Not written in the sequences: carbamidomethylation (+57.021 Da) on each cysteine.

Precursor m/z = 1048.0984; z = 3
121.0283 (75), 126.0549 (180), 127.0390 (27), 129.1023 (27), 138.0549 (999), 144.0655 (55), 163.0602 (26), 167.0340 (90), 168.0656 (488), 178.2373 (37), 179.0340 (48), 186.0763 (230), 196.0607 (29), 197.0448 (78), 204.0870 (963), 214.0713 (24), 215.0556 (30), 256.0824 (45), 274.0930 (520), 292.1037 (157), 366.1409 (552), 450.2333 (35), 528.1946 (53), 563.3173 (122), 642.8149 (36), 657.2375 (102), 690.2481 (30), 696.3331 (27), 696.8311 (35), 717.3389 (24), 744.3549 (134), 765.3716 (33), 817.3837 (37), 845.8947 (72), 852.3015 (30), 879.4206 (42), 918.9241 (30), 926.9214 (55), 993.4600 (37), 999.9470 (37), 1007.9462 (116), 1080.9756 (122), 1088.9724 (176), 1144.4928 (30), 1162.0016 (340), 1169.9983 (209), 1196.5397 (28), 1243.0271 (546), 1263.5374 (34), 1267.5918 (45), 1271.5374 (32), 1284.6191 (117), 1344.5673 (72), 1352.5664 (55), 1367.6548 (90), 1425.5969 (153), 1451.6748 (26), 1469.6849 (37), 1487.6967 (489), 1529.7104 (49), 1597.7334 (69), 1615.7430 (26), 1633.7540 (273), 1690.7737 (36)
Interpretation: YKN[Glycan:HexNAc3Hex5Fuc1NeuAc1]NSDISSTR selected as M+1 - fairly confident, 90%
PTMs: an N-glycan of composition HexNAc3Hex5Fuc1NeuAc1 on N3
Monoisotopic mass: 3140.2662 Da
Intensity explained: 68%
Source protein: Immunoglobulin heavy constant mu (IGHM, P01871)
Measured neutral mass: 3141.273 Da (M+1 peak)
Matched peaks: {"ox HexNAc fragment": 138.0549, "ox HexNAc fragment": 144.0655, "ox HexNAc-2H2O": 168.0656, "ox HexNAc-H2O": 186.0763, "ox HexNAc": 204.0870, "ox NeuAc-H2O": 274.0930, "ox NeuAc": 292.1037, "ox HexHexNAc": 366.1409, "y4": 450.2333, "ox Hex2HexNAc": 528.1946, "y5": 563.3173, "Y0 2+": 642.8149, "ox HexHexNAcNeuAc": 657.2375, "Y1 2+": 744.3549, "y7": 765.3716, "b7-H2O": 817.3837, "Y2 2+": 845.8947, "y8": 879.4206, "Y2+Fuc 2+": 918.9241, "Y3 2+": 926.9214, "y9": 993.4600, "Y4 2+": 1007.9462, "Y5 2+": 1088.9724, "Y0": 1284.6191, "Y1": 1487.6967, "Y1+Fuc": 1633.7540, "Y2": 1690.7737}

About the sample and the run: Species: Homo sapiens. Sample details: material: blood plasma, purified IgG; clinical group: prostate carcinoma; extract: HILIC N-glycopeptide enrichment. Protease used: trypsin. These are HCD spectra acquired on Orbitrap Fusion Lumos.